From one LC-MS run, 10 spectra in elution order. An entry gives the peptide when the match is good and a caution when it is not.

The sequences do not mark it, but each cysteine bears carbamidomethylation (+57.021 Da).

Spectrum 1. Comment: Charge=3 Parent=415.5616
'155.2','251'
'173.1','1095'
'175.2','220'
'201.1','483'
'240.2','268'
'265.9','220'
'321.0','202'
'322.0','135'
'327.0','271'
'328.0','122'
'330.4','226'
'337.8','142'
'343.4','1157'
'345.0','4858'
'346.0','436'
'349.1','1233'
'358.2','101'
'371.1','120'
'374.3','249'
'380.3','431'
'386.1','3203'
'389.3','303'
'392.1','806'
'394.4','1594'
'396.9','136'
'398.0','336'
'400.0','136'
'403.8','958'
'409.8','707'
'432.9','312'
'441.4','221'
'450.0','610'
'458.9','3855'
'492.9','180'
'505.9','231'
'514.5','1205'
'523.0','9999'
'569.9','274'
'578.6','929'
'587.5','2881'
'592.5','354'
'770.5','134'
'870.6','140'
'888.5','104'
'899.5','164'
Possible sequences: {"TINDLSAQRAR": 0.25}
Precursor neutral mass: 1243.663 Da
Peak labels:
'155.2','251' unknown
'173.1','1095' unknown
'175.2','220' y1
'201.1','483' unknown
'240.2','268' unknown
'265.9','220' y4++
'321.0','202' unknown
'322.0','135' unknown
'327.0','271' unknown
'328.0','122' unknown
'330.4','226' unknown
'337.8','142' unknown
'343.4','1157' unknown
'345.0','4858' y6++
'346.0','436' unknown
'349.1','1233' b7-H2O++
'358.2','101' unknown
'371.1','120' unknown
'374.3','249' unknown
'380.3','431' unknown
'386.1','3203' unknown
'389.3','303' unknown
'392.1','806' y7-H2O++
'394.4','1594' unknown
'396.9','136' unknown
'398.0','336' unknown
'400.0','136' unknown
'403.8','958' unknown
'409.8','707' parent-H2O+++
'432.9','312' unknown
'441.4','221' unknown
'450.0','610' unknown
'458.9','3855' y8++
'492.9','180' unknown
'505.9','231' unknown
'514.5','1205' unknown
'523.0','9999' unknown
'569.9','274' unknown
'578.6','929' unknown
'587.5','2881' unknown
'592.5','354' unknown
'770.5','134' unknown
'870.6','140' unknown
'888.5','104' unknown
'899.5','164' unknown

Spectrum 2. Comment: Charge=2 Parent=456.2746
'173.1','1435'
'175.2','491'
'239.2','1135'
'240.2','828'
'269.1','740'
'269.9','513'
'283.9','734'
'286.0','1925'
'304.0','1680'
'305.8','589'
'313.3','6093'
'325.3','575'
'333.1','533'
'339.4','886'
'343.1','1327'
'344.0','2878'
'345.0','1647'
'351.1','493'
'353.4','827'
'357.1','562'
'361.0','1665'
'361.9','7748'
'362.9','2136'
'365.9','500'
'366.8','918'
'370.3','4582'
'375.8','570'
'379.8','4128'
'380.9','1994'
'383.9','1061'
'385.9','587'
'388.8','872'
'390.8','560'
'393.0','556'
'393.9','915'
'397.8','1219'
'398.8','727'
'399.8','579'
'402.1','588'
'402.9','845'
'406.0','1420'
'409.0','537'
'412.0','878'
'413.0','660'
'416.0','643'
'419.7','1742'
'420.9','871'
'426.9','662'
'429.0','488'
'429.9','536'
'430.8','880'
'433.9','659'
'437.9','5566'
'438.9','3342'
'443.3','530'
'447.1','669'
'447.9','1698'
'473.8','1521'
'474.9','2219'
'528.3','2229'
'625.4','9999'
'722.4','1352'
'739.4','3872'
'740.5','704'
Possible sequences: {"TANPPKKR": 0.99}
Elemental formula: C39H70N14O11 | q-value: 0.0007 | Precursor neutral mass: 910.535 Da
Peak labels:
'173.1','1435' b2
'175.2','491' y1
'239.2','1135' unknown
'240.2','828' unknown
'269.1','740' b3-H2O
'269.9','513' unknown
'283.9','734' unknown
'286.0','1925' unknown
'304.0','1680' unknown
'305.8','589' unknown
'313.3','6093' y5++
'325.3','575' unknown
'333.1','533' unknown
'339.4','886' unknown
'343.1','1327' unknown
'344.0','2878' unknown
'345.0','1647' unknown
'351.1','493' unknown
'353.4','827' unknown
'357.1','562' unknown
'361.0','1665' unknown
'361.9','7748' unknown
'362.9','2136' unknown
'365.9','500' unknown
'366.8','918' unknown
'370.3','4582' y6++
'375.8','570' unknown
'379.8','4128' unknown
'380.9','1994' unknown
'383.9','1061' unknown
'385.9','587' unknown
'388.8','872' unknown
'390.8','560' unknown
'393.0','556' unknown
'393.9','915' unknown
'397.8','1219' unknown
'398.8','727' unknown
'399.8','579' unknown
'402.1','588' unknown
'402.9','845' unknown
'406.0','1420' y7++
'409.0','537' unknown
'412.0','878' unknown
'413.0','660' unknown
'416.0','643' unknown
'419.7','1742' unknown
'420.9','871' unknown
'426.9','662' unknown
'429.0','488' unknown
'429.9','536' unknown
'430.8','880' unknown
'433.9','659' unknown
'437.9','5566' unknown
'438.9','3342' unknown
'443.3','530' unknown
'447.1','669' unknown
'447.9','1698' unknown
'473.8','1521' unknown
'474.9','2219' unknown
'528.3','2229' y4
'625.4','9999' y5
'722.4','1352' y6-NH3
'739.4','3872' y6
'740.5','704' y6 13C

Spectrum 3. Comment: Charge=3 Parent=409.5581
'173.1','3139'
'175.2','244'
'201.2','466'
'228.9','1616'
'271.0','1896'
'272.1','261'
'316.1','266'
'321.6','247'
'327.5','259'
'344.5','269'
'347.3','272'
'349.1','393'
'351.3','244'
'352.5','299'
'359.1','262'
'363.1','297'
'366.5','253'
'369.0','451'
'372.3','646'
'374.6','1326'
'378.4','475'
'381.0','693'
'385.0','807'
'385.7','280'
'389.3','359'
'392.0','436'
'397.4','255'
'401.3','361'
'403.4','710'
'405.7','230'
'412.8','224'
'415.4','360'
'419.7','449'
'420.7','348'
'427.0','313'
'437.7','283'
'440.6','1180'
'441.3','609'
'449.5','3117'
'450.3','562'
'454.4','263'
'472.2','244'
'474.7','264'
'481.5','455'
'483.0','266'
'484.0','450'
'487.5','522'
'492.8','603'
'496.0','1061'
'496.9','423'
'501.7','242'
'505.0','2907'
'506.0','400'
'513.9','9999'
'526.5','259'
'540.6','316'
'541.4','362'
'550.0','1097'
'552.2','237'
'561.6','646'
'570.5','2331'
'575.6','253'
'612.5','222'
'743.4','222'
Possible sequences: {"SLEERATRHK": 0.99}
Elemental formula: C50H87N19O17 | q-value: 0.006 | Precursor neutral mass: 1225.652 Da
Peak labels:
'173.1','3139' a2
'175.2','244' unknown
'201.2','466' b2
'228.9','1616' unknown
'271.0','1896' unknown
'272.1','261' unknown
'316.1','266' unknown
'321.6','247' unknown
'327.5','259' unknown
'344.5','269' unknown
'347.3','272' unknown
'349.1','393' unknown
'351.3','244' unknown
'352.5','299' unknown
'359.1','262' unknown
'363.1','297' unknown
'366.5','253' unknown
'369.0','451' unknown
'372.3','646' unknown
'374.6','1326' unknown
'378.4','475' unknown
'381.0','693' unknown
'385.0','807' y6++
'385.7','280' unknown
'389.3','359' unknown
'392.0','436' unknown
'397.4','255' unknown
'401.3','361' unknown
'403.4','710' unknown
'405.7','230' unknown
'412.8','224' unknown
'415.4','360' unknown
'419.7','449' unknown
'420.7','348' unknown
'427.0','313' unknown
'437.7','283' unknown
'440.6','1180' unknown
'441.3','609' unknown
'449.5','3117' y7++
'450.3','562' unknown
'454.4','263' unknown
'472.2','244' unknown
'474.7','264' unknown
'481.5','455' unknown
'483.0','266' unknown
'484.0','450' unknown
'487.5','522' unknown
'492.8','603' unknown
'496.0','1061' unknown
'496.9','423' unknown
'501.7','242' unknown
'505.0','2907' y8-H2O++
'506.0','400' unknown
'513.9','9999' y8++
'526.5','259' unknown
'540.6','316' unknown
'541.4','362' y4
'550.0','1097' unknown
'552.2','237' unknown
'561.6','646' unknown
'570.5','2331' y9++
'575.6','253' unknown
'612.5','222' y5
'743.4','222' unknown

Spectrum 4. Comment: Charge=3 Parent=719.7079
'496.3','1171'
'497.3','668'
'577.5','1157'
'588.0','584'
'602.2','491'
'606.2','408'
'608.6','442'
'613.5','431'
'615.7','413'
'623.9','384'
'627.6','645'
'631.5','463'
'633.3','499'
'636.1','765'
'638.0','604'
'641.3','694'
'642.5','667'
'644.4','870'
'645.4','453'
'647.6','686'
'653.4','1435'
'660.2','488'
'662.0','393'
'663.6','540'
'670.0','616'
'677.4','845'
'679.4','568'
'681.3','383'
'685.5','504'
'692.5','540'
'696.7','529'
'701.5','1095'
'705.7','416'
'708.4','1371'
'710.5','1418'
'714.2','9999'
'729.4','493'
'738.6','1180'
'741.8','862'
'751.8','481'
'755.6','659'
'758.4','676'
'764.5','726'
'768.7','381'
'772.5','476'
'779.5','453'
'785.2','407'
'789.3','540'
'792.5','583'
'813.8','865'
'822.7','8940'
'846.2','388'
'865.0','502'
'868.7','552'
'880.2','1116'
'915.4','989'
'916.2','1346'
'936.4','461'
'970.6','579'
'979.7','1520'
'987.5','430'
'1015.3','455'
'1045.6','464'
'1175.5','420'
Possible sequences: {"QAKADPQHKPHRQMLSER": 0.90}
Elemental formula: C90H149N33O27S | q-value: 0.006 | Precursor neutral mass: 2156.102 Da
Peak labels:
'496.3','1171' b5-H2O
'497.3','668' unknown
'577.5','1157' y9++
'588.0','584' unknown
'602.2','491' unknown
'606.2','408' unknown
'608.6','442' unknown
'613.5','431' unknown
'615.7','413' unknown
'623.9','384' unknown
'627.6','645' unknown
'631.5','463' unknown
'633.3','499' unknown
'636.1','765' unknown
'638.0','604' unknown
'641.3','694' unknown
'642.5','667' unknown
'644.4','870' unknown
'645.4','453' unknown
'647.6','686' unknown
'653.4','1435' y16+++
'660.2','488' unknown
'662.0','393' unknown
'663.6','540' unknown
'670.0','616' unknown
'677.4','845' y17+++
'679.4','568' unknown
'681.3','383' unknown
'685.5','504' unknown
'692.5','540' unknown
'696.7','529' unknown
'701.5','1095' unknown
'705.7','416' unknown
'708.4','1371' unknown
'710.5','1418' unknown
'714.2','9999' unknown
'729.4','493' unknown
'738.6','1180' unknown
'741.8','862' unknown
'751.8','481' unknown
'755.6','659' unknown
'758.4','676' unknown
'764.5','726' unknown
'768.7','381' unknown
'772.5','476' unknown
'779.5','453' unknown
'785.2','407' unknown
'789.3','540' unknown
'792.5','583' unknown
'813.8','865' unknown
'822.7','8940' y13++
'846.2','388' unknown
'865.0','502' unknown
'868.7','552' unknown
'880.2','1116' y14++
'915.4','989' y15++
'916.2','1346' unknown
'936.4','461' unknown
'970.6','579' unknown
'979.7','1520' y16++
'987.5','430' unknown
'1015.3','455' unknown
'1045.6','464' unknown
'1175.5','420' unknown

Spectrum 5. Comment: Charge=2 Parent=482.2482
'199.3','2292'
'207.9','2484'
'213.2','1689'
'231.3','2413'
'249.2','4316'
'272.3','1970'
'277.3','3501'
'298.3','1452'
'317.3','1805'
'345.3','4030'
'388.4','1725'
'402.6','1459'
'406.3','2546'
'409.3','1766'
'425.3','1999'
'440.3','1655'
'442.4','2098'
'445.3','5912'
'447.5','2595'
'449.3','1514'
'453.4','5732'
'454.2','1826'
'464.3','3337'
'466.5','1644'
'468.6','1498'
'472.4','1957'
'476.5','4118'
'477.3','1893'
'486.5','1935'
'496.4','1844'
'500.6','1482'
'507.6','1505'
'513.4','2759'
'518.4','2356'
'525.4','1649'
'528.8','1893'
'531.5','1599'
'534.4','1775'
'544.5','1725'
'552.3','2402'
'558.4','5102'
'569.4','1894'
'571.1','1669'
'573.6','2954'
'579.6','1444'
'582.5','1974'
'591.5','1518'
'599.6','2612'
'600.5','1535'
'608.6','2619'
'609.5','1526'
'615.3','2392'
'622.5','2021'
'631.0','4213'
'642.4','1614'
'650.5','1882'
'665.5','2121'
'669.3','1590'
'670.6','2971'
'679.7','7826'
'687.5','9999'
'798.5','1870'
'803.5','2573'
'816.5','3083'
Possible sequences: unknown
Precursor neutral mass: 962.482 Da

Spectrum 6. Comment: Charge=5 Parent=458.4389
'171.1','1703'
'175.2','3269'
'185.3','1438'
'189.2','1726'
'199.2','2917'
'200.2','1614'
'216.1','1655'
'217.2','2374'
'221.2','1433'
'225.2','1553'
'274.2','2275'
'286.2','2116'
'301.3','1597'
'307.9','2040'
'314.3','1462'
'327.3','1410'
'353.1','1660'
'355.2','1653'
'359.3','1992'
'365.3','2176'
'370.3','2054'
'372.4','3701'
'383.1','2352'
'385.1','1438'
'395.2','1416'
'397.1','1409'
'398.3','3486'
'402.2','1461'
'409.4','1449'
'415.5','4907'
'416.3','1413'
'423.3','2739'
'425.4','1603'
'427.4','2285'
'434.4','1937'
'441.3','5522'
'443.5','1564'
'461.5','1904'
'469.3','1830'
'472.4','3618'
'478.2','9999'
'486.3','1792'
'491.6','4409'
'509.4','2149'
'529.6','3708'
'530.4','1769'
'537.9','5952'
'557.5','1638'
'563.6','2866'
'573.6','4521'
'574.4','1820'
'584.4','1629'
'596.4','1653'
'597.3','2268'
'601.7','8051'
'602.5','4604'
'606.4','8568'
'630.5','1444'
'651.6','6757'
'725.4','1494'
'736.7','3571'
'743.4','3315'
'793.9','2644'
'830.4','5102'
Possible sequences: unknown
Precursor neutral mass: 2287.158 Da

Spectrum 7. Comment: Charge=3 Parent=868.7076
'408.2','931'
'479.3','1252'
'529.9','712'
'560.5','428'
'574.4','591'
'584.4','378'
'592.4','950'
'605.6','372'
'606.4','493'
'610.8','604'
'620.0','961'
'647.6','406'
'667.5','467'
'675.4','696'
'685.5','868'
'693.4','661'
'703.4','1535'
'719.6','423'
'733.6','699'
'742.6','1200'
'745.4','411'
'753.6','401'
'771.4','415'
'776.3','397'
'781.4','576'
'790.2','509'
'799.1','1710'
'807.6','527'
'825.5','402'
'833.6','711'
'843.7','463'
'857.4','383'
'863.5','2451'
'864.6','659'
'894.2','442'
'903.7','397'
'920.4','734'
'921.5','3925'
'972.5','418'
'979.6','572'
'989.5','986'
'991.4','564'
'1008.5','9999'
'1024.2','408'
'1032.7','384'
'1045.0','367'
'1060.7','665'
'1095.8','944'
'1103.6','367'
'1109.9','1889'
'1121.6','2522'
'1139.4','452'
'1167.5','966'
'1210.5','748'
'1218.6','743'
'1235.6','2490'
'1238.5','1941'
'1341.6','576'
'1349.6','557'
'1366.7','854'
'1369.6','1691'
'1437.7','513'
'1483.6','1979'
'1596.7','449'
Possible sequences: unknown
Precursor neutral mass: 2603.101 Da

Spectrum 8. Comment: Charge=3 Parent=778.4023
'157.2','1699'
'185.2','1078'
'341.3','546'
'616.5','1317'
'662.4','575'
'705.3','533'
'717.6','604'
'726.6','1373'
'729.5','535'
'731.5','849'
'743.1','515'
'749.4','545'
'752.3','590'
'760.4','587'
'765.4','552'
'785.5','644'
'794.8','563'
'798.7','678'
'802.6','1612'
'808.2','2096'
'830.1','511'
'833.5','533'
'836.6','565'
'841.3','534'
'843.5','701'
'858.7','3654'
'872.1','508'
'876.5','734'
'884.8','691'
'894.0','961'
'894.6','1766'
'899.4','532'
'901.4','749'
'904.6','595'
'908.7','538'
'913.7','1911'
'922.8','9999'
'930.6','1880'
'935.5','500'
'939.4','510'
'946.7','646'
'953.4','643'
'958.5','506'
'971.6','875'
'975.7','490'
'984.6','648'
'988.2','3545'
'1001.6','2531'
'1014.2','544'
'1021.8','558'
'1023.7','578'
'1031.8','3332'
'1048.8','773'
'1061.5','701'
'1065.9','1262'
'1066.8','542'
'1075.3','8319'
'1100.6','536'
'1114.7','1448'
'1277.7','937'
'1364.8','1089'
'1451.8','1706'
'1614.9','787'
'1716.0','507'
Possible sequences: no peptide assigned
Precursor neutral mass: 2332.185 Da

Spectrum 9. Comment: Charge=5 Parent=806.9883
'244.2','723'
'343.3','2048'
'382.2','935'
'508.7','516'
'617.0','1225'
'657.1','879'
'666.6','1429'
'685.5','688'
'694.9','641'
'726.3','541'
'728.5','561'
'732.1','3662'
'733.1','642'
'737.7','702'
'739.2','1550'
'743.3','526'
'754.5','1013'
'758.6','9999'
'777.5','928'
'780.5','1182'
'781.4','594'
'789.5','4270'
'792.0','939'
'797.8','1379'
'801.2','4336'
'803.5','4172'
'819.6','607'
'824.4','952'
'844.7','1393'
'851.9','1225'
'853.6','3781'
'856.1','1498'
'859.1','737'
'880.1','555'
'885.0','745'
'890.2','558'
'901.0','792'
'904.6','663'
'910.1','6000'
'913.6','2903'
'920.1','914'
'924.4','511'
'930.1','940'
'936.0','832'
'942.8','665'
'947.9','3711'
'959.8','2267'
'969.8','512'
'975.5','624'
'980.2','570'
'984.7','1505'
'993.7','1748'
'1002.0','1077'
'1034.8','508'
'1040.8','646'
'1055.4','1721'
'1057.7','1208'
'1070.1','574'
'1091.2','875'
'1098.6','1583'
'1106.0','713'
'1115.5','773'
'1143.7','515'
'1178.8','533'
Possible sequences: {"MLHDNQQGSSQPRQSGSFKVLQDMVSEESDGRPVTR": 0.99}
Elemental formula: C165H268N54O60S2 | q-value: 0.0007 | Precursor neutral mass: 4029.905 Da
Peak labels:
'244.2','723' unknown
'343.3','2048' y6++
'382.2','935' b3
'508.7','516' y9++
'617.0','1225' y11++
'657.1','879' unknown
'666.6','1429' y12++
'685.5','688' y6
'694.9','641' unknown
'726.3','541' unknown
'728.5','561' unknown
'732.1','3662' y19+++ or y13++
'733.1','642' unknown
'737.7','702' unknown
'739.2','1550' b6
'743.3','526' unknown
'754.5','1013' unknown
'758.6','9999' unknown
'777.5','928' unknown
'780.5','1182' unknown
'781.4','594' unknown
'789.5','4270' y14++
'792.0','939' unknown
'797.8','1379' unknown
'801.2','4336' unknown
'803.5','4172' parent-H2O^5
'819.6','607' unknown
'824.4','952' unknown
'844.7','1393' unknown
'851.9','1225' unknown
'853.6','3781' y15++
'856.1','1498' unknown
'859.1','737' unknown
'880.1','555' unknown
'885.0','745' unknown
'890.2','558' unknown
'901.0','792' unknown
'904.6','663' unknown
'910.1','6000' y16++
'913.6','2903' unknown
'920.1','914' b17++
'924.4','511' b8
'930.1','940' unknown
'936.0','832' y25+++
'942.8','665' unknown
'947.9','3711' unknown
'959.8','2267' y17++
'969.8','512' unknown
'975.5','624' unknown
'980.2','570' unknown
'984.7','1505' b18-H2O++
'993.7','1748' b18++
'1002.0','1077' unknown
'1034.8','508' unknown
'1040.8','646' unknown
'1055.4','1721' unknown
'1057.7','1208' b19++
'1070.1','574' unknown
'1091.2','875' unknown
'1098.6','1583' unknown
'1106.0','713' unknown
'1115.5','773' unknown
'1143.7','515' unknown
'1178.8','533' unknown

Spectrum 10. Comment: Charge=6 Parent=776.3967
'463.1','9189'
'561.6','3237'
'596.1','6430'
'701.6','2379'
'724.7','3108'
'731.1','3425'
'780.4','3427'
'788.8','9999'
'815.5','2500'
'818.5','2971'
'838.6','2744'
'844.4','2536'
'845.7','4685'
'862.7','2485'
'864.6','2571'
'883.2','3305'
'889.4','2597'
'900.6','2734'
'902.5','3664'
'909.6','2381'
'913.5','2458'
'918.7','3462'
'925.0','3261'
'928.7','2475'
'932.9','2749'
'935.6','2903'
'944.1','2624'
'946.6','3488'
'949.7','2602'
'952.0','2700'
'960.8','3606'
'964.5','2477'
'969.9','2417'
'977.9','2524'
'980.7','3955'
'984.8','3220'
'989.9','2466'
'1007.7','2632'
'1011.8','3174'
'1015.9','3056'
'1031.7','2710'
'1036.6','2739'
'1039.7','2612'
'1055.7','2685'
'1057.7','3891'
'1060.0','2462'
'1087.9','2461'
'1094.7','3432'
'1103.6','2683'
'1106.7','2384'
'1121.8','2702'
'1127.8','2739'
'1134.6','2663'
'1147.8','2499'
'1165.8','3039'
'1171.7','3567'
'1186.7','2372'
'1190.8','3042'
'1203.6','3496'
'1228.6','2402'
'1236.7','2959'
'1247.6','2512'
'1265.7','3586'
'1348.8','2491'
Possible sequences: unknown
Precursor neutral mass: 4652.337 Da

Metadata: The material is from Pogona vitticeps. Protease for the digest: trypsin. Note that the instrument was Orbitrap Fusion Lumos. Fragments were measured at unit resolution, so match them within 0.5 m/z.